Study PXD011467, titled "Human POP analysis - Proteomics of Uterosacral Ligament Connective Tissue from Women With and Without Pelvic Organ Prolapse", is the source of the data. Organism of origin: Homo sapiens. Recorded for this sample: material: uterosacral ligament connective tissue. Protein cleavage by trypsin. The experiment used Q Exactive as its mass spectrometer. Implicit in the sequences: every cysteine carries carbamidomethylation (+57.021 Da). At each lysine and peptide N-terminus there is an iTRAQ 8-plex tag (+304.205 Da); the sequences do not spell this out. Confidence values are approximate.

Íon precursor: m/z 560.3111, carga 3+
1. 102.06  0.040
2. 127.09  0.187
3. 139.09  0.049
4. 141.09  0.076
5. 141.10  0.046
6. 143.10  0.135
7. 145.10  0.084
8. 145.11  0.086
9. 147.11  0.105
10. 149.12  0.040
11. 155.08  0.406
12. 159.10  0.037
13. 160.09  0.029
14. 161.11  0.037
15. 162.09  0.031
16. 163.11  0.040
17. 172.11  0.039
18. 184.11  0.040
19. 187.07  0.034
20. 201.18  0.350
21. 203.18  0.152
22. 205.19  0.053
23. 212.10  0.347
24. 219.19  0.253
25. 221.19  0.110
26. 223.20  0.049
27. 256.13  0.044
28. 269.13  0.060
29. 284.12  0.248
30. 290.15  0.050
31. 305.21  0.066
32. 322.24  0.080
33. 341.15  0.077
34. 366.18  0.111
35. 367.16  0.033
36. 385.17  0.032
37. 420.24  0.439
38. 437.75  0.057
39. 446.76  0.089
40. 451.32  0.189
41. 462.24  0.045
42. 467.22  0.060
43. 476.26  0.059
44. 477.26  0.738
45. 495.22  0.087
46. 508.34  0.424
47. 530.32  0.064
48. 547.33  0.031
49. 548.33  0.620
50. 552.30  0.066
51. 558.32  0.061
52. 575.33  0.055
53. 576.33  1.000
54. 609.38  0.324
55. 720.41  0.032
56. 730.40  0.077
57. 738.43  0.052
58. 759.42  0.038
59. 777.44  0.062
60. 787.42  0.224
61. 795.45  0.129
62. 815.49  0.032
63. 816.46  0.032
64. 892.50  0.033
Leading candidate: DGVPGGPGETGK
Confidence: 0.99
Calculated mass: 1677.9147 Da | Precursor mass error: -1.9 ppm | Share of listed intensity explained: 72% | Backbone bonds with an ion: 10 of 11 | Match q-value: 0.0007 | Source protein: Collagen alpha-3(VI) chain (COL6A3, P12111) | Location: 2185-2196 | Observed mass: 1677.911 Da | Stretches of unproven order: P4-G5
Peak assignments:
  102.06 imm E
  127.09 int. PG-CO
  155.08 int. PG
  187.07 int. GE
  212.10 int. PGG
  269.13 int. GGPG
  284.12 int. PGE
  305.21 cleaved tag
  341.15 int. GPGE
  366.18 int. PGGPG
  385.17 int. PGET
  420.24 b1
  437.75 y6-H2O^2+
  446.76 y6^2+
  451.32 y1
  477.26 b2
  495.22 int. PGGPGE
  508.34 y2
  548.33 a3
  552.30 y9^2+
  558.32 b3-H2O
  576.33 b3
  609.38 y3
  720.41 y4-H2O
  730.40 b5
  738.43 y4
  759.42 a6
  777.44 y5-H2O
  787.42 b6
  795.45 y5
  892.50 y6